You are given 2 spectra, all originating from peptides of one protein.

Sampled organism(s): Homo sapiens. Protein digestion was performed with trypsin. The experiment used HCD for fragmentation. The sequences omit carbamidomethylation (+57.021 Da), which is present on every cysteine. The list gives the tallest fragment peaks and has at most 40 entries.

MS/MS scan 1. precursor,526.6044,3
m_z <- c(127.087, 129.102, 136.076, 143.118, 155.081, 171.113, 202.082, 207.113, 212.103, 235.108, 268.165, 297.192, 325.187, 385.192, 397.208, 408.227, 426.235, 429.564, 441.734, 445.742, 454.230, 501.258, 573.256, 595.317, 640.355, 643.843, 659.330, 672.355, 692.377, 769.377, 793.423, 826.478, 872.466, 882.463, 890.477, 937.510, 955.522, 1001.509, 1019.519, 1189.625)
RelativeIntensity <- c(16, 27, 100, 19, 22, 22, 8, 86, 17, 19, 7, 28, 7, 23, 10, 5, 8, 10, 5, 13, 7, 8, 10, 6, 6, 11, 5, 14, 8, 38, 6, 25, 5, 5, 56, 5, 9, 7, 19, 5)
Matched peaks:
127.087 internal-GP-CO
129.102 y1-H2O
136.076 immonium Y
143.118 internal-GI-CO
155.081 internal-GP
171.113 internal-GI
207.113 a2
212.103 internal-GPG
235.108 b2
268.165 internal-PGI
325.187 internal-GPGI
397.208 internal-PGIE
429.564 y12+++
445.742 y8++
501.258 y9-H2O++
595.317 y11++
640.355 y13-CH4SO++
643.843 y12++
672.355 y13++
692.377 y6
793.423 y7
826.478 y8-CH4SO
872.466 y8-H2O
890.477 y8
955.522 y9-CH4SO
1001.509 y9-H2O
1019.519 y9
1189.625 y11
Call: AYGPGIEPTGNM[Oxidation]VKK
Match probability: 99%

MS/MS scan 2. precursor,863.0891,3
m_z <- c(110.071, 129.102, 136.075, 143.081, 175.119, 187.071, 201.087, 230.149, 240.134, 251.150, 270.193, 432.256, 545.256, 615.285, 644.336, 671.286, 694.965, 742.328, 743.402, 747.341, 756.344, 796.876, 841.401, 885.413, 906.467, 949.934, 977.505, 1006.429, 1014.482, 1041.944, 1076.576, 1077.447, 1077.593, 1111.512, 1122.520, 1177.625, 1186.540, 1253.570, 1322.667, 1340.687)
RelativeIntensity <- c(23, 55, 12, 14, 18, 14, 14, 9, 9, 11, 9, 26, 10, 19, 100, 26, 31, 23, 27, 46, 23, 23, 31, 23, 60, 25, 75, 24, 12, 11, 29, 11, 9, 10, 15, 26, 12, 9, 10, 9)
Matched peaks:
110.071 immonium H
136.075 immonium Y
175.119 y1
230.149 b2
251.150 internal-HI
432.256 y4
545.256 b9++
615.285 b11-H2O++
644.336 y6
743.402 y7
747.341 b13-H2O++
756.344 b13++
796.876 b14-H2O++
841.401 b15++
906.467 y8
977.505 y9
1076.576 y10
1177.625 y11
1322.667 y12-H2O
1340.687 y12
Call: KTHIQDNHDGTYTVAYVPDVTGR
Match probability: 99%

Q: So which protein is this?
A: Filamin-A (FLNA, P21333).